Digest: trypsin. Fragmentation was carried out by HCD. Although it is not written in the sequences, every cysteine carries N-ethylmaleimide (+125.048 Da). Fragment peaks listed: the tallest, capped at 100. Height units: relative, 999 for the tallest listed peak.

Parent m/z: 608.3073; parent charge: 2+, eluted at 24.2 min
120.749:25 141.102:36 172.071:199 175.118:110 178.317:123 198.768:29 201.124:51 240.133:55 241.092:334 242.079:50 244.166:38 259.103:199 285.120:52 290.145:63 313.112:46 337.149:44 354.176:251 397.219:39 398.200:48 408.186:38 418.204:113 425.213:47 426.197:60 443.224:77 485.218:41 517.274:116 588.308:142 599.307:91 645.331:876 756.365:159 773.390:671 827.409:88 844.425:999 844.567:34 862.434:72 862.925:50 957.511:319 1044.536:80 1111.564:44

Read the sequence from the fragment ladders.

The precursor at m/z 608.3073 with charge 2+ has a neutral mass of 1214.600 Da.

Stepping through the y ions from the C-terminus, beginning from water plus a proton (19.018):
y1 175.118: +156.100 = R
y2 290.145: +115.027 = D
y3 418.204: +128.059 = Q
y4 517.274: +99.070 = V
y5 588.308: +71.034 = A
y6 645.331: +57.023 = G
y7 773.390: +128.059 = Q
y8 844.425: +71.035 = A
y9 957.511: +113.086 = L/I
y10 1044.536: +87.025 = S
Step from the final y ion to the whole peptide (MH+): 171.07 = perhaps G + N (order unknown)

Reading from the N-terminal end, the b series starts at a proton (1.007):
b2 172.071: +171.064 = perhaps G + N (order unknown)
b3 259.103: +87.032 = S
b5 443.224: +184.121 = perhaps A + L/I (order unknown)

Together the steps give [171.064 Da]SLAQGAVQDR, with each open stretch written as its mass. Mass does not tell L from I, so L stands for either.

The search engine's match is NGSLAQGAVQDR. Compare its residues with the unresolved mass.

171.064 = NG (calculated 171.064)
Whole peptide: calculated 1214.600 Da, measured 1214.600.

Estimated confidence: near certain, 99%
Assigned peaks: 172.071 = b2 | 175.118 = y1 | 201.124 = int. SL | 241.092 = b3-H2O | 242.079 = b3-NH3 | 259.103 = b3 | 290.145 = y2 | 354.176 = b4-H2O | 418.204 = y3 | 425.213 = b5-H2O | 426.197 = b5-NH3 | 443.224 = b5 | 517.274 = y4 | 588.308 = y5 | 599.307 = parent-H2O++ | 645.331 = y6 | 756.365 = y7-NH3 | 773.390 = y7 | 827.409 = y8-NH3 | 844.425 = y8 | 957.511 = y9 | 1044.536 = y10